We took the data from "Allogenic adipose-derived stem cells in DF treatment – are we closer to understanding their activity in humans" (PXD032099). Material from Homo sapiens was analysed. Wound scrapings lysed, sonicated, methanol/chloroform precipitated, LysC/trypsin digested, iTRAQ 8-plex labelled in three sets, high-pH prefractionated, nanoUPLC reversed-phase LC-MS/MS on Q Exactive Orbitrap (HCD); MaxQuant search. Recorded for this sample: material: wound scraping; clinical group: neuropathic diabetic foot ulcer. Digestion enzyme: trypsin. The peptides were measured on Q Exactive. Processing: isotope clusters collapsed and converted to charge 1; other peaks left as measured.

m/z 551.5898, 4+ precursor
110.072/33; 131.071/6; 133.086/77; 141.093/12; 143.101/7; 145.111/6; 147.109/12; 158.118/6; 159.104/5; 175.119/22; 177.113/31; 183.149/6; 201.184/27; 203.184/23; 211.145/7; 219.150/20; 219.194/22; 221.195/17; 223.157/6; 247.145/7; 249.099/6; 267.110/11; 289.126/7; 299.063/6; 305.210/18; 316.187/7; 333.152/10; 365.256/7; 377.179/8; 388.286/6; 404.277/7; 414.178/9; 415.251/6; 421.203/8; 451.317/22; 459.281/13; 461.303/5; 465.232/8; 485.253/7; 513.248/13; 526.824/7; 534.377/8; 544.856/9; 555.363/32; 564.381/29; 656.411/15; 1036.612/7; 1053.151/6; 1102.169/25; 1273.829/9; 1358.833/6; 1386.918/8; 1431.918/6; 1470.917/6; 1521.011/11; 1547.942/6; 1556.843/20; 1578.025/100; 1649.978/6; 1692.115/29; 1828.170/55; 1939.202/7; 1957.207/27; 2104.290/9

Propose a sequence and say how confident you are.
VFEHIGK[iTRAQ8plex]K[iTRAQ8plex]TPIAVR - 0.99

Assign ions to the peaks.
110.072: Imm-H
175.119: y1
183.149: PI-CO internal
211.145: PI internal
219.150: a2
247.145: b2
249.099: EH-H2O internal
267.110: EH internal
414.178: FEH internal
485.253: a4
513.248: b4
526.824: y13++++
544.856: y7++
555.363: y5
564.381: y10+++
656.411: y6
1521.011: y8
1547.942: b8
1578.025: y9
1828.170: y11
1939.202: y12-H2O
1957.207: y12
2104.290: y13